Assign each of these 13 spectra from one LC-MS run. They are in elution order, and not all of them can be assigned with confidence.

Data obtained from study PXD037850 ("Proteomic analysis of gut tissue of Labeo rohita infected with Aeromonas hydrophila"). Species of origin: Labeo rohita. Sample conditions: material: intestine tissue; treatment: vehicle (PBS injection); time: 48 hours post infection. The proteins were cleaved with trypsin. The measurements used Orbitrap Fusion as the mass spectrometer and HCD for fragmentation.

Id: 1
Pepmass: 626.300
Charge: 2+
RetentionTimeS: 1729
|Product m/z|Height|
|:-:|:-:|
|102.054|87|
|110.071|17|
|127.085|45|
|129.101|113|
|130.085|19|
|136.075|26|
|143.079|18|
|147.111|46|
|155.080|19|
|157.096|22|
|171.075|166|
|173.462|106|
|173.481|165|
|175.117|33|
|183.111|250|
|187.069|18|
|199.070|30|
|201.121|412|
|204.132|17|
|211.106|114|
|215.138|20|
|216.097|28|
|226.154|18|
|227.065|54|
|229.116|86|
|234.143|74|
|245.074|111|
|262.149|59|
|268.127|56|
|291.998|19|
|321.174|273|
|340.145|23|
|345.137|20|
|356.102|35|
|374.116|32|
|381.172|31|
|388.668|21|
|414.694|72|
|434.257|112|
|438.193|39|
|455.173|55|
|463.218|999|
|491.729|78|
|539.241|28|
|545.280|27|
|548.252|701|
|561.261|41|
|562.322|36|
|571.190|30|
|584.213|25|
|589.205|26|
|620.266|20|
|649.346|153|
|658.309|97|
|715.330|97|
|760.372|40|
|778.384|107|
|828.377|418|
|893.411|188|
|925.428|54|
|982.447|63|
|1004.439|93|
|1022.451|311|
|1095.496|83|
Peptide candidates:
1. GVP(ox)GPP(ox)GPP(ox)GESR: leaning
Marked peaks: 175.117 = y1, 262.149 = y2, 561.261 = y5, 658.309 = y6, 715.330 = y7, 828.377 = y8, 414.694 = y8++, 925.428 = y9, 463.218 = y9++, 982.447 = y10, 491.729 = y10++, 1095.496 = y11, 548.252 = y11++, 157.096 = b2, 539.241 = y11-H2O++, 129.101 = a2, 127.085 = internal GP-CO, 143.079 = internal P(ox)G-CO, 155.080 = internal GP, 171.075 = internal P(ox)G, 183.111 = internal PP(ox)-CO, 187.069 = internal GE, 211.106 = internal PP(ox), 268.127 = internal P(ox)GP, 381.172 = internal P(ox)GPP(ox), 438.193 = internal P(ox)GPP(ox)G, 102.054 = imm. E

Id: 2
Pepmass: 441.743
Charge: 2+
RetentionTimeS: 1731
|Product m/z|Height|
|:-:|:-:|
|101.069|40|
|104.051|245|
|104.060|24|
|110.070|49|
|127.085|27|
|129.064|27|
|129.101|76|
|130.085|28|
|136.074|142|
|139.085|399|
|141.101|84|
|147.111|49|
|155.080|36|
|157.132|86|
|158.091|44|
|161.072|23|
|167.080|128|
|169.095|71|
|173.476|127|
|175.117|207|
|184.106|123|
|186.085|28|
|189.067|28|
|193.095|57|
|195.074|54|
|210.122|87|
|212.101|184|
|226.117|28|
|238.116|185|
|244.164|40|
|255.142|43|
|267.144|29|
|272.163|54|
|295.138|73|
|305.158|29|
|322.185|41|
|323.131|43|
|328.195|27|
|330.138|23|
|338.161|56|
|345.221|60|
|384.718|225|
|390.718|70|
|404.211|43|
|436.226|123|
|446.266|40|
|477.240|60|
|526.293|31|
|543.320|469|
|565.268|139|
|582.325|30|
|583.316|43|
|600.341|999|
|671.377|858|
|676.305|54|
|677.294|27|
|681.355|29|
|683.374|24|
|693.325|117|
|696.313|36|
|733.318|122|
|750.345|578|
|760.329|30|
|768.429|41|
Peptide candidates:
1. (cam)-GPAGPTGLR: fairly confident
Modifications: carbamidomethylation on the N-terminus; Residues whose order the peaks leave open: G7-L8
Marked peaks: 175.117 = y1, 345.221 = y3, 446.266 = y4, 543.320 = y5, 272.163 = y5++, 600.341 = y6, 671.377 = y7, 768.429 = y8, 384.718 = y8++, 212.101 = b2, 158.091 = y1-NH3, 328.195 = y3-NH3, 526.293 = y5-NH3, 582.325 = y6-H2O, 583.316 = y6-NH3, 184.106 = a2, 255.142 = a3, 101.069 = internal AG-CO, 127.085 = internal GP-CO, 129.064 = internal AG, 141.101 = internal PA-CO, 155.080 = internal GP, 169.095 = internal PA, 226.117 = internal PAG

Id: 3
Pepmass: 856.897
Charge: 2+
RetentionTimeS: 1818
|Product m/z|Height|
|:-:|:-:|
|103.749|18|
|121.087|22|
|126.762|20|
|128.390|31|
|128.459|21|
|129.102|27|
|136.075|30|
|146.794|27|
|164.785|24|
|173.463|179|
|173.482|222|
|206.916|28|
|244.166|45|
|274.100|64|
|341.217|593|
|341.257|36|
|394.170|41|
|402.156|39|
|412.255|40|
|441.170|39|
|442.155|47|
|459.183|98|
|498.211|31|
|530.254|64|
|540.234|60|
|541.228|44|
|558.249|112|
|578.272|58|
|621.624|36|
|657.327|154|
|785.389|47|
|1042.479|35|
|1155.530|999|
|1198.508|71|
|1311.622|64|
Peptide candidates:
1. SGEQGVP(ox)GEAGAP(ox)GPAGSR: doubtful
Marked peaks: 657.327 = y7, 785.389 = y9, 1042.479 = y12, 1155.530 = y13, 578.272 = y13++, 1311.622 = y15, 274.100 = b3, 402.156 = b4, 459.183 = b5, 558.249 = b6, 441.170 = b5-H2O, 442.155 = b5-NH3, 540.234 = b6-H2O, 541.228 = b6-NH3, 530.254 = a6

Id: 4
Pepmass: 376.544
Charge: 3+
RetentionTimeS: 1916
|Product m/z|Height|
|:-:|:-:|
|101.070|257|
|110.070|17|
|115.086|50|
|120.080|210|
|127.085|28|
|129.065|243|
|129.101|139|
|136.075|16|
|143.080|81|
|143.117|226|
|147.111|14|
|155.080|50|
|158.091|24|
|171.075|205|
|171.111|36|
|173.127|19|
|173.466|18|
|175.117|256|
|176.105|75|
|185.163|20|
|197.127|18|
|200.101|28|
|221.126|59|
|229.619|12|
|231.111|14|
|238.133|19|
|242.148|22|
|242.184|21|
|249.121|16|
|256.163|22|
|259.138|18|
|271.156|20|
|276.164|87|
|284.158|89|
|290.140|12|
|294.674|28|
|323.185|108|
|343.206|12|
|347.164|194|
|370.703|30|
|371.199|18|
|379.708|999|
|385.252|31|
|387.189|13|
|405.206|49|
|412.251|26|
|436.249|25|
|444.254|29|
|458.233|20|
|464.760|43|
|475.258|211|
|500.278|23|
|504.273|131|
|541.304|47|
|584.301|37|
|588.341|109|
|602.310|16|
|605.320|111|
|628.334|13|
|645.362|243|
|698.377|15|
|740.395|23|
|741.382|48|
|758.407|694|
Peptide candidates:
1. GAAGLP(ox)GLKGDR: fairly confident
Modifications: oxidation on P6; Residues whose order the peaks leave open: G1-A2
Marked peaks: 175.117 = y1, 290.140 = y2, 347.164 = y3, 475.258 = y4, 238.133 = y4++, 588.341 = y5, 294.674 = y5++, 645.362 = y6, 323.185 = y6++, 758.407 = y7, 379.708 = y7++, 436.249 = y8++, 464.760 = y9++, 500.278 = y10++, 129.065 = b2, 200.101 = b3, 158.091 = y1-NH3, 458.233 = y4-NH3, 229.619 = y4-NH3++, 628.334 = y6-NH3, 740.395 = y7-H2O, 741.382 = y7-NH3, 370.703 = y7-H2O++, 101.070 = a2, 115.086 = internal AA-CO, 143.080 = internal AA, 143.117 = internal GL-CO, 171.075 = internal P(ox)G, 171.111 = internal GL, 242.148 = internal AGL, 242.184 = internal LK, 284.158 = internal GLP(ox), 412.251 = internal P(ox)GLK, 584.301 = internal P(ox)GLKGD

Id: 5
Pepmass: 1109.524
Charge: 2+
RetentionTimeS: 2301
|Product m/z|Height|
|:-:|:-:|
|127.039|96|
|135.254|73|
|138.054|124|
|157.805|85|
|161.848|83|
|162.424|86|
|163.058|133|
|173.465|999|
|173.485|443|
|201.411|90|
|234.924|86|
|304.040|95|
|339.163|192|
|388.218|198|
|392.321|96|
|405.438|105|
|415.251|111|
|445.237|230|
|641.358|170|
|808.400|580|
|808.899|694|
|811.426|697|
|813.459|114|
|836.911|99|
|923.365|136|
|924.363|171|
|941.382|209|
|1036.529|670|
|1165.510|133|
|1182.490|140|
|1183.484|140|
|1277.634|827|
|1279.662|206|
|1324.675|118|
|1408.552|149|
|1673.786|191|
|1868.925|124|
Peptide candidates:
1. GETGNSGPP(ox)GAP(ox)GAPGAP(ox)GPVGPSGK: doubtful
Marked peaks: 388.218 = y4, 445.237 = y5, 641.358 = y7, 811.426 = y9, 1036.529 = y12, 1277.634 = y15, 808.400 = y19++, 836.911 = y20++, 941.382 = b11, 1182.490 = b14, 923.365 = b11-H2O, 924.363 = b11-NH3, 339.163 = internal PP(ox)GA, 808.899 = y19++ isotope, 1183.484 = b14 isotope

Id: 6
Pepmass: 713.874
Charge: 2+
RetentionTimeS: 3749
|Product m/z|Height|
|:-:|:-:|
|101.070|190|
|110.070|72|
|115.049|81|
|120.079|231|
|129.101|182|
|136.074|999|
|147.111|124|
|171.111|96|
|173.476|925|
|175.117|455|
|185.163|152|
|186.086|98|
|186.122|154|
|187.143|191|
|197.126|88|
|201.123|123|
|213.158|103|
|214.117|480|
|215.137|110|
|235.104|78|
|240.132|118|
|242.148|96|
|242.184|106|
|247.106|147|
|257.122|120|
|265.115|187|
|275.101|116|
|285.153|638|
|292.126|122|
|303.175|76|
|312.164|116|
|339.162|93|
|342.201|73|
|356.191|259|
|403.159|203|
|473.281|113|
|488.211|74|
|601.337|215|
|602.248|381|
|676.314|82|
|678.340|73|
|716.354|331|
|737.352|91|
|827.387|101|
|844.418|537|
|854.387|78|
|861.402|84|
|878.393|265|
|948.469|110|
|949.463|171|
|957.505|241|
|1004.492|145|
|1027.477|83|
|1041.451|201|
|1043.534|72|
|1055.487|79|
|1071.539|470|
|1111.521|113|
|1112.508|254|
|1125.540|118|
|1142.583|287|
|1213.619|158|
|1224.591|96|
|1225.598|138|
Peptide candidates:
1. (carb)-AVAANIQDQGLQR: fairly confident
Modifications: carbamylation on the N-terminus; Residues whose order the peaks leave open: G10-L11
Marked peaks: 175.117 = y1, 303.175 = y2, 473.281 = y4, 601.337 = y5, 716.354 = y6, 844.418 = y7, 957.505 = y8, 1071.539 = y9, 1142.583 = y10, 1213.619 = y11, 115.049 = b1, 214.117 = b2, 285.153 = b3, 356.191 = b4, 827.387 = y7-NH3, 186.122 = a2, 242.148 = internal VAA, 257.122 = internal AAN, 101.070 = imm. Q

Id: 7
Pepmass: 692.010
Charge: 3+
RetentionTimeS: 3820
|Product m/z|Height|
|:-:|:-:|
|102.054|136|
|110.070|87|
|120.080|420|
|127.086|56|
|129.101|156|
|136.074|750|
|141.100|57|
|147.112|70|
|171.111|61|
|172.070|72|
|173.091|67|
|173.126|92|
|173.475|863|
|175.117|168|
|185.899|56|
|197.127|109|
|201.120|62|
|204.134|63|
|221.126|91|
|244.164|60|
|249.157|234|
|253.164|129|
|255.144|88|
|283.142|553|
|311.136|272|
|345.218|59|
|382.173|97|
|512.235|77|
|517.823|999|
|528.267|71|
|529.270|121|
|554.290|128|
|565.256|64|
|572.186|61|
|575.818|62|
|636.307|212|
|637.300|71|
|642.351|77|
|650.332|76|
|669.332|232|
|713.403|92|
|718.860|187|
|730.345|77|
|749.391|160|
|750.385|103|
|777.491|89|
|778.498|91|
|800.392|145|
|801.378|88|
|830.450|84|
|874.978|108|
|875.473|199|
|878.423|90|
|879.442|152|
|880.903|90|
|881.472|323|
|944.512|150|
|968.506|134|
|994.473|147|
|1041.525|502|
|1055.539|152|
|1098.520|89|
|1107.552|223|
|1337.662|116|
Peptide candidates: unknown

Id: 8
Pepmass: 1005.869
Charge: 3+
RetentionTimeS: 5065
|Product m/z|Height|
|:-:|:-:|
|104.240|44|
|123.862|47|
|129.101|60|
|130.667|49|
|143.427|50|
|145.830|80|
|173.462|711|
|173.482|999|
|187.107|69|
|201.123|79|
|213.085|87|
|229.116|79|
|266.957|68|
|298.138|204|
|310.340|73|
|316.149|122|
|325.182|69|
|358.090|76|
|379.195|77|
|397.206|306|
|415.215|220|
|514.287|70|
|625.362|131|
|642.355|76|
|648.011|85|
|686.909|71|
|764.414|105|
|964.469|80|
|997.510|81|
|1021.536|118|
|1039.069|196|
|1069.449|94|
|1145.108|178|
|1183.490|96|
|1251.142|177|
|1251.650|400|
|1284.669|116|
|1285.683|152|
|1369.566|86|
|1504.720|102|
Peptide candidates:
1. EVSVVPDPDPSEIIIVDQTDLKPNAPVK picked at isotope +1: fairly confident
Modifications: none; Residues whose order the peaks leave open: E1-V2, P6-D7, P8-D9, P10-K22, P23-K28
Marked peaks: 625.362 = y6, 1039.069 = y19++, 1145.108 = y21++, 1251.142 = y23++, 229.116 = b2, 316.149 = b3, 415.215 = b4, 514.287 = b5, 129.101 = y1-H2O, 298.138 = b3-H2O, 397.206 = b4-H2O, 201.123 = a2, 1251.650 = y23++ isotope

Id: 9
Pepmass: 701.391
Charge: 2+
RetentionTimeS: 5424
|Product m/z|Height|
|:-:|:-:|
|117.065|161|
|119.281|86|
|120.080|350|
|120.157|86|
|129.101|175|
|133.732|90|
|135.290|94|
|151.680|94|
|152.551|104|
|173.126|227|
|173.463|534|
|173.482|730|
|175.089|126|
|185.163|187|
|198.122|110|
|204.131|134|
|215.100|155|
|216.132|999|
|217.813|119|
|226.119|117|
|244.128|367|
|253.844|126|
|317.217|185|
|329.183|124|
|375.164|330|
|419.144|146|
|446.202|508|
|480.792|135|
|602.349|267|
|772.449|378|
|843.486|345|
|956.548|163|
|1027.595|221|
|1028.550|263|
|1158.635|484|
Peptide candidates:
1. (cam)-SVMALAGIGEVLGK: leaning
Marked peaks: 204.131 = y2, 317.217 = y3, 602.349 = y6, 772.449 = y8, 843.486 = y9, 1027.595 = y11, 1158.635 = y12, 244.128 = b2, 375.164 = b3, 446.202 = b4, 129.101 = y1-H2O, 226.119 = b2-H2O, 117.065 = a1, 216.132 = a2

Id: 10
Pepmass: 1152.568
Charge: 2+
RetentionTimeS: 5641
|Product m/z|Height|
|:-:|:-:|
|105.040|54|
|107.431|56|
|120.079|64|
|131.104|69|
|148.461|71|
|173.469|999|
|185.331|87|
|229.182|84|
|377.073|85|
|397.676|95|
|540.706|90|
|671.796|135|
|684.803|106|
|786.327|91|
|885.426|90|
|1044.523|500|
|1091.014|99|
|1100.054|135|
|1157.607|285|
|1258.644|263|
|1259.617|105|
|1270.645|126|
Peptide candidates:
1. GDSLSEEVDLTLPTDVIEGSAR picked at isotope +1: tentative
Marked peaks: 1044.523 = y10, 1157.607 = y11, 1258.644 = y12, 1259.617 = b12

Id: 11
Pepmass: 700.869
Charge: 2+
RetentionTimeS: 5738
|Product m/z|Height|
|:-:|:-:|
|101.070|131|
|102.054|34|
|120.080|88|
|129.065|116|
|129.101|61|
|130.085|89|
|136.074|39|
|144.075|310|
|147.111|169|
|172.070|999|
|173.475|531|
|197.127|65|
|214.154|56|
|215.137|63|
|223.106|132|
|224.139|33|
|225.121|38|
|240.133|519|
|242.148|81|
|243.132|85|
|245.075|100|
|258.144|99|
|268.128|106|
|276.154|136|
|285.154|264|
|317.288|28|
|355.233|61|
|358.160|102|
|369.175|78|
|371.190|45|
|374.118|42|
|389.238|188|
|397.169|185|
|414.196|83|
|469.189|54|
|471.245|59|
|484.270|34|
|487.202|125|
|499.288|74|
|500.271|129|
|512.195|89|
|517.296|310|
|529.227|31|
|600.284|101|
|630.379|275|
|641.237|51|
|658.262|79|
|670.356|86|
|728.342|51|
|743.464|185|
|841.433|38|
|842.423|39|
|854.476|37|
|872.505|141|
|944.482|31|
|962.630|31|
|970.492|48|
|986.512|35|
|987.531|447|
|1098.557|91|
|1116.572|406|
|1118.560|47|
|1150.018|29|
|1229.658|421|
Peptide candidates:
1. (carb)-QLEDELIQLEK: fairly confident
Modifications: carbamylation on the N-terminus; Residues whose order the peaks leave open: none
Marked peaks: 147.111 = y1, 276.154 = y2, 389.238 = y3, 517.296 = y4, 630.379 = y5, 743.464 = y6, 872.505 = y7, 987.531 = y8, 1116.572 = y9, 1229.658 = y10, 172.070 = b1, 285.154 = b2, 414.196 = b3, 529.227 = b4, 658.262 = b5, 129.101 = y1-H2O, 130.085 = y1-NH3, 258.144 = y2-H2O, 499.288 = y4-H2O, 500.271 = y4-NH3, 1098.557 = y9-H2O, 268.128 = b2-NH3, 397.169 = b3-NH3, 512.195 = b4-NH3, 641.237 = b5-NH3, 144.075 = a1, 214.154 = internal IQ-CO, 215.137 = internal LE-CO, 225.121 = internal LE-H2O, 242.148 = internal IQ, 243.132 = internal LE, 245.075 = internal ED, 355.233 = internal LIQ, 358.160 = internal LED, 371.190 = internal QLE, 374.118 = internal EDE, 471.245 = internal DELI, 487.202 = internal LEDE, 101.070 = imm. Q, 102.054 = imm. E

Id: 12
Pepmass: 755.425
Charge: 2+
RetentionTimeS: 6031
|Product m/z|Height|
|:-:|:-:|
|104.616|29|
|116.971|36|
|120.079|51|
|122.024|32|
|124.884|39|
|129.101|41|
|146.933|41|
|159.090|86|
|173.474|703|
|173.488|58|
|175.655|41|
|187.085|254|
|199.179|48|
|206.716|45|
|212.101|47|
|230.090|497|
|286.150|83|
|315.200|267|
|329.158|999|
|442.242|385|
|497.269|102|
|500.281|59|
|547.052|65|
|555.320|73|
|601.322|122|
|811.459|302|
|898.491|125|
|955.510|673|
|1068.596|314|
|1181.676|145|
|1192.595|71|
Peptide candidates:
1. (carb)-WVLIGSPLTGQPAK: fairly confident
Modifications: carbamylation on the N-terminus; Residues whose order the peaks leave open: P7-L8, G10-Q11, P12-K14
Marked peaks: 315.200 = y3, 500.281 = y5, 601.322 = y6, 811.459 = y8, 898.491 = y9, 955.510 = y10, 1068.596 = y11, 1181.676 = y12, 230.090 = b1, 329.158 = b2, 442.242 = b3, 555.320 = b4, 129.101 = y1-H2O, 497.269 = internal PLTGQ, 159.090 = imm. W

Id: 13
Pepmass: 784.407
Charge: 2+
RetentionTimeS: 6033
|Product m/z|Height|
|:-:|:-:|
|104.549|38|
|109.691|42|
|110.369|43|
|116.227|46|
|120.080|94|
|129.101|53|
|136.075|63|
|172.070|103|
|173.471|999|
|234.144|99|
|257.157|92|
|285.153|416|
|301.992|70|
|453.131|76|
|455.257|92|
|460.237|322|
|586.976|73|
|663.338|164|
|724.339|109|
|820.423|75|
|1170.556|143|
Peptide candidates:
1. (carb)-AGLLGLEFYTPESK: fairly confident
Modifications: carbamylation on the N-terminus; Residues whose order the peaks leave open: A1-G2, L6-F8, Y9-T10, P11-E12, S13-K14
Marked peaks: 234.144 = y2, 460.237 = y4, 724.339 = y6, 1170.556 = y10, 172.070 = b2, 285.153 = b3, 455.257 = b5, 129.101 = y1-H2O, 257.157 = a3, 120.080 = imm. F, 136.075 = imm. Y